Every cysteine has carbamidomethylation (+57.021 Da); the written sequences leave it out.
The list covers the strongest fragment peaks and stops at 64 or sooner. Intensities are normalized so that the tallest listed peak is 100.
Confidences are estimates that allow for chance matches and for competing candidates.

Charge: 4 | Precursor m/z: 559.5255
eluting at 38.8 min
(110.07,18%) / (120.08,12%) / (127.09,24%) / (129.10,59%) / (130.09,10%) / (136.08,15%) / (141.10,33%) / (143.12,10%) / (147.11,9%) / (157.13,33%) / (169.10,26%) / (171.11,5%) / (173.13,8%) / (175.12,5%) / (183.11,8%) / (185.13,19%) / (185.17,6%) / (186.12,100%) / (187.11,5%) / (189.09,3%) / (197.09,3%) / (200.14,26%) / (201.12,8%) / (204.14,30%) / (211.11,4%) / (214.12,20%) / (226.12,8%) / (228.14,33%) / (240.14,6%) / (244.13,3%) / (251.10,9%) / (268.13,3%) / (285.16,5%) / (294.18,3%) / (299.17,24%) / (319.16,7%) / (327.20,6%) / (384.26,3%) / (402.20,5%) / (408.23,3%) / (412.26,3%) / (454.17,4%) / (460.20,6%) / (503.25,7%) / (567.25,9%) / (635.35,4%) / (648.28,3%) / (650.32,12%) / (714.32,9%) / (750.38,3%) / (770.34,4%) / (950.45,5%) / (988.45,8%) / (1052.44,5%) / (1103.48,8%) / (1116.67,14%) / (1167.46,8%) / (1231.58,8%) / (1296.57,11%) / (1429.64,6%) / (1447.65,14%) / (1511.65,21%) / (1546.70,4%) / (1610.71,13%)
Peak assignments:
- Imm-H, 110.07
- Imm-F, 120.08
- y1-H2O, 129.10
- y1-NH3, 130.09
- y1, 147.11
- a2, 186.12
- y2-NH3, 187.11
- b2-NH3, 197.09
- y2, 204.14
- b2, 214.12
- b3-NH3, 268.13
- b3, 285.16
- int ALN, 299.17
- y3, 319.16
- int NLV, 327.20
- y4-CH4SO, 402.20
- int ALNL, 412.26
- int SEKD, 460.20
- y5-CH4SO, 503.25
- y5, 567.25
- y12++, 648.28
- y6-CH4SO, 650.32
- y6, 714.32
- b18-NH3++, 950.45
- y10-CH4SO, 988.45
- y10, 1052.44
- y11-CH4SO, 1103.48
- y11, 1167.46
- y12-CH4SO, 1231.58
- y14-CH4SO, 1447.65
- y14, 1511.65
- y15, 1610.71
Assignment: NVALNLVSEKDSGGHFTM(ox)DGK
Assignment confidence: 0.99
Alternative assignments: n/a
PTMs: oxidation on M18 | Elemental formula: C94H151N27O34S | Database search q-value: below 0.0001 | Residues the ladder does not order: N1-V2, L4-L6, S8-E9, S12-H15, T17-M18

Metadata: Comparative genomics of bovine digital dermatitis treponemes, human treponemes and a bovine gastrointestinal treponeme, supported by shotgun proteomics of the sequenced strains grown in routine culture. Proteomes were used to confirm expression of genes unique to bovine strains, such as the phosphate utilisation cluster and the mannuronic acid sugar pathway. Conditions of this sample: material: cell pellet. Enzyme used for proteolysis: trypsin. Recorded on Q Exactive.